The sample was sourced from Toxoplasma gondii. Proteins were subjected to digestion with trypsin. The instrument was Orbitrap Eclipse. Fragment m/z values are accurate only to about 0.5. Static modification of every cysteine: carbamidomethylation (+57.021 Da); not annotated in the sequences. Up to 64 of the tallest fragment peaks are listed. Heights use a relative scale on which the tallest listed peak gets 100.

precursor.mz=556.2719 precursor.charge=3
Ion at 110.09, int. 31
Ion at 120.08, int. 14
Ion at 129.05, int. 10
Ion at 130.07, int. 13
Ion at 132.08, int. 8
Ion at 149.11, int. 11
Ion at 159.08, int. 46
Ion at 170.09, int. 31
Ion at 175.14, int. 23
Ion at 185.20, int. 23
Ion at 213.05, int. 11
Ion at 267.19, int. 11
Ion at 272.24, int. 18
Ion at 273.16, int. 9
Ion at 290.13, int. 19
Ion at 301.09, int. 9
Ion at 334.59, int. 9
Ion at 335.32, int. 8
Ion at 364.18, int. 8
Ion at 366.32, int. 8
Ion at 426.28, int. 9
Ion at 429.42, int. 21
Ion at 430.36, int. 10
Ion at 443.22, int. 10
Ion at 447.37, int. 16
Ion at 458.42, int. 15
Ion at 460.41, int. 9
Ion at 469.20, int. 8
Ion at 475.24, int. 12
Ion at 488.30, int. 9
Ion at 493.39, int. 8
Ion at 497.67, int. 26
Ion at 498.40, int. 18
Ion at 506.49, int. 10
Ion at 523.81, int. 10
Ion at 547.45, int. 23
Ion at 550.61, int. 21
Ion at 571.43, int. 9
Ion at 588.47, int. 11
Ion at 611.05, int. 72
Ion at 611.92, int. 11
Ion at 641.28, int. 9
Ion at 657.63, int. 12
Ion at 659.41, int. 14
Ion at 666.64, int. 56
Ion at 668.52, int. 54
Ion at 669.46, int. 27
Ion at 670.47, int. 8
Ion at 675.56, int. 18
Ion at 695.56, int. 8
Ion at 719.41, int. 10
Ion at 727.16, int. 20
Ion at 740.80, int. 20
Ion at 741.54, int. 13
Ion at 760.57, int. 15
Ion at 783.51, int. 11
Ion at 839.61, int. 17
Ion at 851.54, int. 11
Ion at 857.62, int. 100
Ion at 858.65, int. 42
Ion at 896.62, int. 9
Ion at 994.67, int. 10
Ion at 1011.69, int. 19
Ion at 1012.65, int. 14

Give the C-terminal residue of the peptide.
Arginine [R].

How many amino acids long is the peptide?
Peptide length = 14 residues.

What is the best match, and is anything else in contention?
1) WMEPEHPTAQTAIR - 0.99

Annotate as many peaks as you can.
857.62 [y8] | 611.05 [y11^2] | 666.64 [y12-H2O^2] | 159.08 [imm(W)] | 858.65 [y8+i] | 110.09 [imm(H)] | 175.14 [y1] | 429.42 [y8^2] | 550.61 [precursor-H2O^3] | 675.56 [y12^2] | 447.37 [b3] | 760.57 [y7] | 659.41 [y6] | 588.47 [y5] | 994.67 [y9] | 460.41 [y4] | 571.43 [y5-NH3]

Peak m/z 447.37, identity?
For m/z 447.37, the assignment is b3: the first 3 residues (WME), charge 1+.